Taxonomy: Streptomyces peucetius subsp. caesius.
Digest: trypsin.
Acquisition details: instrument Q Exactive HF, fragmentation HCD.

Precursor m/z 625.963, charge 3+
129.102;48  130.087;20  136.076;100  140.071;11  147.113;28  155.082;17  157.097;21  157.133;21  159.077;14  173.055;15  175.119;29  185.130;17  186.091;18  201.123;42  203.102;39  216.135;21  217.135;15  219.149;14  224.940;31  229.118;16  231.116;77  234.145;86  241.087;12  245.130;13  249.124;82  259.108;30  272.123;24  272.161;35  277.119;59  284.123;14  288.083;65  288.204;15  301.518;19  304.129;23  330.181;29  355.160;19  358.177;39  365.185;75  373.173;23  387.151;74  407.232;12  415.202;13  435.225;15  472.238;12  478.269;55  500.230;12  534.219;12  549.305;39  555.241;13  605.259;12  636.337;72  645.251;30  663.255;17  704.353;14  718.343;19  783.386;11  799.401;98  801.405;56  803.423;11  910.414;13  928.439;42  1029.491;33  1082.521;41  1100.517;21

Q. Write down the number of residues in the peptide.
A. The peptide is 17 residues long.

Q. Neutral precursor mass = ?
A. 1874.867 Da, found by subtracting 1.00728 from the m/z and multiplying the difference by 3.

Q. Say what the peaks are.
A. 129.102 y1-H2O; 130.087 y1-NH3; 136.076 Imm-Y; 147.113 y1; 157.097 int VG; 157.133 int IA-CO; 159.077 int SA; 173.055 int GD; 185.130 int IA; 201.123 int DI-CO; 216.135 y2-H2O; 217.135 int LM-CO; 229.118 int DI; 234.145 y2; 245.130 int LM; 249.124 a2; 259.108 b2-H2O; 272.123 int VGD; 272.161 int SAL; 277.119 b2; 288.083 int GDD; 358.177 b3-H2O; 365.185 y3; 387.151 int VGDD; 415.202 b4-H2O; 435.225 int YSAL; 478.269 y4; 549.305 y5; 636.337 y6; 645.251 b6-H2O; 663.255 b6; 799.401 y7; 928.439 y8; 1029.491 y9; 1082.521 y10-H2O; 1100.517 y10

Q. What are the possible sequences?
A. EFVGDDIATEYSALMSK, 99%

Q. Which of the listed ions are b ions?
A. b2 and b6.